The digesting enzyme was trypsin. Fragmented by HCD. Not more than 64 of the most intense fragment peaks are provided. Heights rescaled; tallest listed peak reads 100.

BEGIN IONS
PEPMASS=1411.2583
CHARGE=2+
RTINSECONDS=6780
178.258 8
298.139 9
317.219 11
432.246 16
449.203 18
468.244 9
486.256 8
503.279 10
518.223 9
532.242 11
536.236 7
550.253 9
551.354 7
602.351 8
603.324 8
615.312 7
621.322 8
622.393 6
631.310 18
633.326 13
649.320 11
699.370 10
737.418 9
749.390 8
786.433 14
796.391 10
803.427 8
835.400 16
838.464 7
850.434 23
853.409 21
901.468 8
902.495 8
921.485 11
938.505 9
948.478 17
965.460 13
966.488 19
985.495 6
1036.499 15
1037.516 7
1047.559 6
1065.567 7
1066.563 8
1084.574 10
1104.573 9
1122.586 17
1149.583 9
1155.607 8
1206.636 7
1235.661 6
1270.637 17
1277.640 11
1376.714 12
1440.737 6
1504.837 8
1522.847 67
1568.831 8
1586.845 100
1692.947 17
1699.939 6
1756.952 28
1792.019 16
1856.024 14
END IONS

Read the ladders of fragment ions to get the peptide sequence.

Converting the precursor at m/z 1411.2583 (2+) to neutral mass gives 2820.502 Da.

y series, C-terminal residue first, counted from water plus a proton (19.018):
y ion 317.219: +298.201 = an open gap
y ion 432.246: +115.027 = a gap consistent with D
y ion 503.279: +71.033 = A
y ion 602.351: +99.072 = V
y ion 749.390: +147.039 = M(+15.99)
y ion 850.434: +101.044 = T
y ion 965.460: +115.026 = D
y ion 1036.499: +71.039 = A
y ion 1149.583: +113.084 = L/I
y ion 1277.640: +128.057 = Q
y ion 1376.714: +99.074 = V
y ion 1586.845: +210.131 = possibly L/I + P
y ion 1699.939: +113.094 = L/I
y ion 1756.952: +57.013 = G
y ion 1856.024: +99.072 = V
Interval from the last y ion to the full peptide (MH+): 965.49 = an open gap

b ladder, starting at 1.007 for a proton, read from the N-terminus:
b ion 449.203: +448.196 = an open gap
b ion 550.253: +101.050 = T
b ion 649.320: +99.067 = V
b ion 796.391: +147.071 = F
b ion 853.409: +57.018 = G
b ion 966.488: +113.079 = L/I
b ion 1065.567: +99.079 = V
b ion 1122.586: +57.019 = G
b ion 1235.661: +113.075 = L/I

These singly charged ions give only part of the sequence: [gap 448.196]TVFGLVGL[gap 210.131]VQLADTM[Oxidation]VA[gap 115.027][gap 298.201]. Leu and Ile weigh the same, so both are written L.

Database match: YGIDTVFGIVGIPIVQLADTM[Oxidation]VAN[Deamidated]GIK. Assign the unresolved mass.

YGID weighs 448.196, for the gap of 448.196.
PI weighs 210.137, for the gap of 210.131.
N[Deamidated] weighs 115.027, for the gap of 115.027.
GIK weighs 298.200, for the gap of 298.201.
Total: 2820.498 Da calculated, 2820.502 Da from the precursor.

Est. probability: 0.98
Annotation: 317.219 -> y3, 432.246 -> y4, 449.203 -> b4, 486.256 -> y5-NH3, 503.279 -> y5, 532.242 -> b5-H2O, 550.253 -> b5, 551.354 -> internal-PIVQL, 602.351 -> y6, 621.322 -> a6, 622.393 -> internal-PIVQLA, 631.310 -> b6-H2O, 649.320 -> b6, 749.390 -> y7, 786.433 -> y8-CH4SO, 796.391 -> b7, 835.400 -> b8-H2O, 850.434 -> y8, 853.409 -> b8, 901.468 -> y9-CH4SO, 938.505 -> a9, 948.478 -> b9-H2O, 965.460 -> y9, 966.488 -> b9, 1036.499 -> y10, 1047.559 -> b10-H2O, 1065.567 -> b10, 1066.563 -> b10 13C, 1104.573 -> b11-H2O, 1122.586 -> b11, 1149.583 -> y11, 1235.661 -> b12, 1277.640 -> y12, 1376.714 -> y13, 1522.847 -> y15-CH4SO, 1568.831 -> y15-H2O, 1586.845 -> y15, 1692.947 -> y17-CH4SO, 1699.939 -> y16, 1756.952 -> y17, 1792.019 -> y18-CH4SO, 1856.024 -> y18